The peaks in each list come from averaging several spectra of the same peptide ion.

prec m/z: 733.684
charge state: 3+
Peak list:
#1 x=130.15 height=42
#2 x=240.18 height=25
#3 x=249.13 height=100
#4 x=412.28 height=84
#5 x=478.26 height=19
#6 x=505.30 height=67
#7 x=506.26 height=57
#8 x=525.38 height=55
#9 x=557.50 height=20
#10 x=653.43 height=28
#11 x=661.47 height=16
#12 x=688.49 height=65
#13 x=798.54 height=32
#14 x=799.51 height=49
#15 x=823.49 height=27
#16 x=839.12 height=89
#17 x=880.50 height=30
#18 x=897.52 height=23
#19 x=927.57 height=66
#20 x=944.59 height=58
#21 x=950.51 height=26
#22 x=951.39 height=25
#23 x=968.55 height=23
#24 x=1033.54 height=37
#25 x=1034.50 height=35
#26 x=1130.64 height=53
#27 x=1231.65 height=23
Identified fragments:
412.28 y3
525.38 y4
688.49 y5
944.59 y7
1130.64 y8
1231.65 y9
839.12 y14 2+
897.52 b8
968.55 b9
130.15 y1-NH3
798.54 y6-H2O
799.51 y6-NH3
927.57 y7-NH3
249.13 b2-NH3
505.30 b4-H2O
823.49 b7-NH3
950.51 b9-H2O
Peptide: QHEQPGYGATWQQYLHQK 90%
Calculated monoisotopic mass: 2198.0293 Da; Matched intensity: 75%; Bonds covered: 8 of 17; Order not shown by the fragments: Q1-Q4, P5-G8, H16-K18

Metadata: Taxonomy: Zea mays. Fragmentation was carried out by HCD. Fragment tolerance: 0.5 m/z.